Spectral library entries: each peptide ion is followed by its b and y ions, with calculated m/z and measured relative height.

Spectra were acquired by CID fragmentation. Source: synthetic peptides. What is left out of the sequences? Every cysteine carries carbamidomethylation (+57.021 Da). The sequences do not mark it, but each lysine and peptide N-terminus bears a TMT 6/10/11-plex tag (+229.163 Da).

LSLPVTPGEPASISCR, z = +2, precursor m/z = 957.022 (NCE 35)
(343.254) 0.120 "b1"
(430.286) 0.320 "b2"
(535.266) 0.020 "y4"
(543.370) 0.460 "b3"
(622.298) 0.040 "y5"
(640.423) 0.050 "b4"
(685.840) 0.010 "y13++"
(693.335) 0.010 "y6"
(739.492) 0.220 "b5"
(742.382) 0.010 "y14++"
(790.388) 0.540 "y7"
(840.539) 0.350 "b6"
(919.430) 0.030 "y8"
(937.592) 0.030 "b7"
(976.452) 0.050 "y9"
(994.613) 0.030 "b8"
(1073.504) 0.460 "y10"
(1123.656) 0.330 "b9"
(1174.552) 0.170 "y11"
(1273.620) 0.060 "y12"
(1291.746) 0.030 "b11"
(1370.673) 1.000 "y13"
(1378.778) 0.020 "b12"
(1483.757) 0.110 "y14"
(1491.862) 0.030 "b13"
(1570.789) 0.130 "y15"
(1738.925) 0.040 "b15"

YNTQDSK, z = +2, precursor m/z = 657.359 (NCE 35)
(376.276) 0.070 "y1"
(393.234) 0.110 "b1"
(461.246) 0.020 "y6++"
(463.308) 1.000 "y2"
(507.276) 0.090 "b2"
(578.335) 0.140 "y3"
(608.324) 0.090 "b3"
(706.393) 0.060 "y4"
(736.383) 0.080 "b4"
(807.441) 0.110 "y5"
(851.410) 0.930 "b5"
(921.484) 0.190 "y6"
(938.442) 0.050 "b6"

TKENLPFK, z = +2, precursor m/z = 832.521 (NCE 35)
(331.218) 0.030 "b1"
(376.276) 0.210 "y1"
(466.284) 0.030 "b4++"
(488.787) 0.010 "y6++"
(523.344) 0.130 "y2"
(571.353) 0.040 "b6++"
(620.397) 1.000 "y3"
(644.887) 0.050 "b7++"
(667.416) 0.140 "y7++"
(688.476) 0.100 "b2"
(733.481) 0.160 "y4"
(817.518) 0.230 "b3"
(847.524) 0.160 "y5"
(931.561) 0.290 "b4"
(976.567) 0.100 "y6"
(1044.645) 0.670 "b5"
(1141.698) 0.020 "b6"
(1288.767) 0.200 "b7"
(1333.824) 0.060 "y7"

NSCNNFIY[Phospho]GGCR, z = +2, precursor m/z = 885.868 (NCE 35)
(335.150) 0.080 "y2"
(344.213) 0.260 "b1"
(392.171) 0.090 "y3"
(403.157) 0.310 "y6++"
(431.245) 0.240 "b2"
(449.193) 0.310 "y4"
(476.691) 0.070 "y7++"
(533.712) 0.030 "y8++"
(590.734) 0.050 "y9++"
(591.276) 0.210 "b3"
(692.222) 0.630 "y5"
(705.319) 0.470 "b4"
(714.265) 0.240 "y11++"
(805.306) 0.530 "y6"
(819.362) 0.880 "b5"
(952.375) 0.530 "y7"
(966.430) 0.650 "b6"
(1066.418) 0.410 "y8"
(1079.514) 1.000 "b7"
(1180.461) 0.250 "y9"
(1322.544) 0.400 "b8"
(1340.491) 0.110 "y10"
(1379.565) 0.170 "b9"
(1427.523) 0.310 "y11"
(1436.587) 0.110 "b10"
(1596.617) 0.330 "b11"

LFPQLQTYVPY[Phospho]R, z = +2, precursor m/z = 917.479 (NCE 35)
(343.254) 0.220 "b1"
(418.149) 0.030 "y2"
(490.323) 0.400 "b2"
(515.201) 0.540 "y3"
(560.265) 0.030 "y8++"
(587.375) 0.030 "b3"
(614.270) 0.170 "y4"
(624.295) 0.040 "y9++"
(672.821) 0.030 "y10++"
(715.434) 0.100 "b4"
(746.355) 0.080 "y11++"
(777.333) 0.130 "y5"
(828.518) 0.130 "b5"
(878.381) 1.000 "y6"
(956.577) 0.130 "b6"
(1006.439) 0.020 "y7"
(1057.624) 0.100 "b7"
(1119.523) 0.090 "y8"
(1220.688) 0.230 "b8"
(1247.582) 0.060 "y9"
(1319.756) 0.580 "b9"
(1344.635) 0.600 "y10"
(1491.703) 0.170 "y11"
(1659.839) 0.060 "b11"

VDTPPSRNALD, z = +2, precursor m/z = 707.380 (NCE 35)
(329.239) 0.100 "b1"
(432.209) 0.010 "y4"
(444.266) 0.470 "b2"
(485.751) 0.020 "y9++"
(491.780) 0.100 "b7++"
(543.265) 0.070 "y10++"
(545.313) 0.160 "b3"
(548.801) 0.040 "b8++"
(584.320) 0.190 "b9++"
(588.310) 0.030 "y5"
(640.862) 1.000 "b10++"
(642.366) 0.330 "b4"
(675.342) 0.400 "y6"
(739.419) 0.020 "b5"
(772.395) 0.050 "y7"
(826.451) 0.030 "b6"
(869.448) 0.160 "y8"
(970.495) 0.380 "y9"
(982.552) 0.060 "b7"
(1085.522) 0.140 "y10"
(1167.632) 0.010 "b9"

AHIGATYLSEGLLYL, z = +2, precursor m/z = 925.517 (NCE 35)
(301.207) 0.010 "b1"
(438.266) 0.020 "b2"
(472.264) 0.040 "b7++"
(528.806) 0.030 "b8++"
(551.350) 0.030 "b3"
(572.322) 0.040 "b9++"
(636.843) 0.040 "b10++"
(665.354) 0.680 "b11++"
(679.409) 0.030 "b5"
(707.397) 0.140 "y6"
(721.896) 0.860 "b12++"
(775.417) 0.050 "y14++"
(778.438) 1.000 "b13++"
(780.457) 0.060 "b6"
(794.429) 0.100 "y7"
(859.969) 0.690 "b14++"
(907.513) 0.200 "y8"
(943.520) 0.060 "b7"
(1056.604) 0.120 "b8"
(1070.577) 0.010 "y9"
(1143.636) 0.030 "b9"
(1242.662) 0.020 "y11"
(1272.679) 0.040 "b10"
(1299.683) 0.010 "y12"
(1442.784) 0.020 "b12"

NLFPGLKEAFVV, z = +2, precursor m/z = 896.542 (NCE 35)
(344.213) 0.110 "b1"
(457.297) 0.220 "b2"
(594.863) 0.130 "y9++"
(604.366) 0.370 "b3"
(614.895) 0.070 "b7++"
(679.416) 0.220 "b8++"
(701.418) 0.050 "b4"
(714.934) 0.320 "b9++"
(758.440) 0.020 "b5"
(788.469) 0.800 "b10++"
(838.003) 1.000 "b11++"
(871.524) 0.040 "b6"
(921.561) 0.050 "y6"
(1091.666) 0.040 "y8"
(1188.719) 0.550 "y9"
(1335.787) 0.110 "y10"
(1448.871) 0.040 "y11"

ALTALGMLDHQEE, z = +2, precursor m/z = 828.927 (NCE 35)
(301.207) 0.040 "b1"
(405.162) 0.020 "y3"
(414.291) 0.040 "b2"
(515.339) 0.050 "b3"
(536.242) 0.010 "y9++"
(542.221) 0.130 "y4"
(586.376) 0.110 "b4"
(622.285) 0.020 "y11++"
(626.850) 0.180 "b10++"
(657.247) 0.090 "y5"
(678.827) 0.020 "y12++"
(690.879) 0.870 "b11++"
(699.460) 0.200 "b5"
(755.400) 1.000 "b12++"
(756.482) 0.480 "b6"
(770.332) 0.080 "y6"
(887.522) 0.150 "b7"
(901.372) 0.020 "y7"
(958.393) 0.080 "y8"
(1000.606) 0.160 "b8"
(1071.478) 0.050 "y9"
(1115.633) 0.360 "b9"
(1142.515) 0.020 "y10"
(1243.562) 0.030 "y11"
(1252.692) 0.090 "b10"
(1356.646) 0.020 "y12"

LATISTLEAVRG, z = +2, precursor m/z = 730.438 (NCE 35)
(232.140) 0.017 "y2"
(331.209) 0.017 "y3"
(343.254) 0.441 "b1"
(402.246) 0.475 "y4"
(414.291) 0.356 "b2"
(515.339) 0.441 "b3"
(523.796) 0.034 "y10++"
(531.289) 0.119 "y5"
(628.423) 0.407 "b4"
(644.373) 0.169 "y6"
(692.922) 0.593 "b11++"
(715.455) 0.441 "b5"
(745.420) 0.136 "y7"
(816.503) 0.254 "b6"
(832.452) 0.627 "y8"
(929.587) 0.153 "b7"
(945.536) 0.356 "y9"
(1046.584) 0.661 "y10"
(1058.630) 0.542 "b8"
(1117.621) 1.000 "y11"
(1129.667) 0.153 "b9"
(1228.735) 0.068 "b10"

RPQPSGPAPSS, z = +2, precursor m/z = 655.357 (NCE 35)
(193.082) 0.010 "y2"
(290.135) 0.281 "y3"
(386.271) 0.146 "b1"
(398.237) 0.010 "b5++"
(426.748) 0.146 "b6++"
(458.225) 0.042 "y5"
(475.274) 0.104 "b7++"
(483.324) 0.021 "b2"
(510.793) 0.583 "b8++"
(515.246) 0.208 "y6"
(559.319) 0.281 "b9++"
(602.278) 0.323 "y7"
(602.835) 1.000 "b10++"
(611.383) 0.417 "b3"
(699.331) 0.240 "y8"
(708.435) 0.021 "b4"
(795.467) 0.062 "b5"
(827.389) 0.073 "y9"
(852.489) 0.125 "b6"
(924.442) 0.250 "y10"
(949.542) 0.021 "b7"
(1020.579) 0.615 "b8"

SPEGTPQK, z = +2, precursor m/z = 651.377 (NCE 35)
(317.202) 0.440 "b1"
(376.276) 0.200 "y1"
(380.232) 0.010 "y5++"
(414.255) 0.010 "b2"
(444.753) 0.030 "y6++"
(493.279) 0.120 "y7++"
(504.334) 0.020 "y2"
(543.298) 0.340 "b3"
(600.319) 0.140 "b4"
(601.387) 1.000 "y3"
(701.367) 0.460 "b5"
(702.435) 0.140 "y4"
(759.456) 0.400 "y5"
(888.499) 0.060 "y6"
(926.478) 0.160 "b7"
(985.552) 0.990 "y7"